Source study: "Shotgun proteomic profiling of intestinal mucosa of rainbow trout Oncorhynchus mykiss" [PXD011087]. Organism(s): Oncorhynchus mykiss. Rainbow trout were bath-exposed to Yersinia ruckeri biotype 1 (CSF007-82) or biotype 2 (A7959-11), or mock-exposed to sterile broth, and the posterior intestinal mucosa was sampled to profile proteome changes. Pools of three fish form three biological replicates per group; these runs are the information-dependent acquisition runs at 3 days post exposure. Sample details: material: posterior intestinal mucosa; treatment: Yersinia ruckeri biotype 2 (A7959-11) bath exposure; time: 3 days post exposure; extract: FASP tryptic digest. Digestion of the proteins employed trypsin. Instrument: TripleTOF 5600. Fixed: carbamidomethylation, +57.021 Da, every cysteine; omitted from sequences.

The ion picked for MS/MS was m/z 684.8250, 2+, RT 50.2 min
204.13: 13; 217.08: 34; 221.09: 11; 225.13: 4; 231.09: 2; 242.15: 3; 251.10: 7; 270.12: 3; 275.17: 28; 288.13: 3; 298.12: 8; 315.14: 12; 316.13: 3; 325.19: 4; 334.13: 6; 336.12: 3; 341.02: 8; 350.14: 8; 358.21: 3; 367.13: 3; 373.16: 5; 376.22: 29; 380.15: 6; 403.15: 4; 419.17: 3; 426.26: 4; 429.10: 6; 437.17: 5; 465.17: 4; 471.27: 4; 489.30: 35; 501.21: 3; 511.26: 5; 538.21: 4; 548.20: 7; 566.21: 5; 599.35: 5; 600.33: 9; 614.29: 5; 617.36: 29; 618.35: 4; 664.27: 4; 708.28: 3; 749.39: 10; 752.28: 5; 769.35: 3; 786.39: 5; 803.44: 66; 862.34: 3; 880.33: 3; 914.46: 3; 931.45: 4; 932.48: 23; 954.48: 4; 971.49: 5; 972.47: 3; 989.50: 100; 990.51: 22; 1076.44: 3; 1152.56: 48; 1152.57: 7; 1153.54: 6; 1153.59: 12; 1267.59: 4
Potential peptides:
* TDYGEWQLTAGK (prob. 99%)
Formula: C61H89N15O21; Precursor mass error: -0.2 ppm; Backbone bonds with an ion: 10 of 11; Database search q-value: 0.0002; Precursor neutral mass: 1367.635 Da; Order not fixed by the main ion series: G11-K12
Ion assignments: {"y2": 204.13, "b2": 217.08, "int QL": 242.15, "y3": 275.17, "int EW-CO": 288.13, "int EW": 316.13, "y4-H2O": 358.21, "y4": 376.22, "b3": 380.15, "b4": 437.17, "y5": 489.30, "int GEWQ": 501.21, "a5": 538.21, "b5-H2O": 548.20, "b5": 566.21, "y6-H2O": 599.35, "y6-NH3": 600.33, "y6": 617.36, "b6": 752.28, "y7": 803.44, "b7-H2O": 862.34, "b7": 880.33, "y8-H2O": 914.46, "y8": 932.48, "y9-H2O": 971.49, "y9-NH3": 972.47, "y9": 989.50, "y10": 1152.57, "y11": 1267.59}